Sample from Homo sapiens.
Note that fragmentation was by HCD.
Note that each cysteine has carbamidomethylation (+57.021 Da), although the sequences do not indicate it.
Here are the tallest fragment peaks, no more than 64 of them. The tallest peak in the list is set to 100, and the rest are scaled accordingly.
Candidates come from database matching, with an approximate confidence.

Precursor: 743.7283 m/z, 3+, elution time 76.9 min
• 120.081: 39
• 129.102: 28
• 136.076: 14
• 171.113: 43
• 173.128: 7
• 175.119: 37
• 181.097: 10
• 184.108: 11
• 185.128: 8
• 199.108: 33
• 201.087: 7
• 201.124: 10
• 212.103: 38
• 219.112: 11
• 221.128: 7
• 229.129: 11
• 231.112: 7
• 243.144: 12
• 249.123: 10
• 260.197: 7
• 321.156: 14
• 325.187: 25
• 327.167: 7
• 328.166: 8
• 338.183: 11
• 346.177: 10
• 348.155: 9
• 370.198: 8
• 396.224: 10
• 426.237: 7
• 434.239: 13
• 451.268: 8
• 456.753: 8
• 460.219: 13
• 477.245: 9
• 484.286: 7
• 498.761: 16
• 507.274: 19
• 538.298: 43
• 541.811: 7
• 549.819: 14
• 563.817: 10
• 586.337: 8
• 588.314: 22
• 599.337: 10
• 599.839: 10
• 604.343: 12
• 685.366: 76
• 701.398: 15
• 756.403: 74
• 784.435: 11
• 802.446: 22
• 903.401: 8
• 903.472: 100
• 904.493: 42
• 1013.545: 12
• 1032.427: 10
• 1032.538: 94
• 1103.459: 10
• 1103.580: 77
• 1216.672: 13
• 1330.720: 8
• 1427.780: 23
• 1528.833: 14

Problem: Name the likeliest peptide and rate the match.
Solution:
#1 PTFNKITPNLAEFAFSLYR (secure, 99%)

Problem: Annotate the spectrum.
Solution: 120.081 is imm F | 136.076 is imm Y | 171.113 is a2+ | 173.128 is internal SL-CO | 175.119 is y1+ | 181.097 is b2-H2O+ | 184.108 is internal PN-CO | 185.128 is internal LA | 199.108 is b2+ | 201.087 is internal AE | 201.124 is internal SL | 212.103 is internal PN | 219.112 is internal FA | 221.128 is internal TF-CO | 231.112 is internal TF-H2O | 243.144 is internal NK | 249.123 is internal TF | 321.156 is y2-NH3+ | 325.187 is internal PNL | 328.166 is b3-H2O+ | 338.183 is y2+ | 346.177 is b3+ | 348.155 is internal AEF | 396.224 is internal PNLA | 426.237 is internal ITPN | 434.239 is y3-NH3+ | 451.268 is y3+ | 460.219 is b4+ | 498.761 is b9-NH3++ | 507.274 is b9++ | 538.298 is y4+ | 563.817 is b10++ | 588.314 is b5+ | 599.337 is b11++ | 599.839 is b11++ iso1 | 685.366 is y5+ | 701.398 is b6+ | 756.403 is y6+ | 784.435 is b7-H2O+ | 802.446 is b7+ | 903.472 is y7+ | 1013.545 is b9+

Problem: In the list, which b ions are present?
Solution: b2, b3, b4, b5, b6, b7, b9, b10 and b11.